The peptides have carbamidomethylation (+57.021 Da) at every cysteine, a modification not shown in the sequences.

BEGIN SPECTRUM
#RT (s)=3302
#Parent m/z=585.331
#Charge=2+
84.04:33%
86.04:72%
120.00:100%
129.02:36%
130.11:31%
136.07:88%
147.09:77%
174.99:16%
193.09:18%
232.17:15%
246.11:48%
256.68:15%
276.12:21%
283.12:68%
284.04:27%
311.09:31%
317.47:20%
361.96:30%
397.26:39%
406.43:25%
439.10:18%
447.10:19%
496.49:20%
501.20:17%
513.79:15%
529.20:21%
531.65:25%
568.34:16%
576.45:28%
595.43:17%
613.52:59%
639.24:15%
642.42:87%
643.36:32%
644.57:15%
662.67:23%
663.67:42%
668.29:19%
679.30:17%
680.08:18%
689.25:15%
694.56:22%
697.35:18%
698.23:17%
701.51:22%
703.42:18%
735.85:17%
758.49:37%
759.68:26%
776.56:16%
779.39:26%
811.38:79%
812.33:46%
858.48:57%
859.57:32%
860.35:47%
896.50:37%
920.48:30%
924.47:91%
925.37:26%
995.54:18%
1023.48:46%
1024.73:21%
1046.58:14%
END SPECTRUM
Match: [Gln->pyro-Glu]-QREEITAIVK 98%
Calculated mass: 1168.6452 Da | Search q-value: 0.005 | Taxon: Homo sapiens | Observed mass: 1168.647 Da | Order not shown by the fragments: Q1-E3, E4-I5, T6-A7
Peak assignments: 84.04 a1, 86.04 Imm-L/I, 129.02 y1-18, 147.09 y1, 246.11 y2, 397.26 b3, 406.43 b7^2+, 576.45 p-18^2+, 639.24 b5, 811.38 b7, 812.33 b7 isotope, 924.47 b8, 925.37 b8 isotope, 995.54 a9, 1023.48 b9

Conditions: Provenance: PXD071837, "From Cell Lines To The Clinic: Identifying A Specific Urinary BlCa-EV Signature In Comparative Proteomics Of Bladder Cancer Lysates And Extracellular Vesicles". The specimen is from Homo sapiens. Enzymatic digestion was performed using trypsin. The instrument in this experiment was Orbitrap Eclipse; ions were fragmented by HCD. Fragment m/z values are accurate only to about 0.5.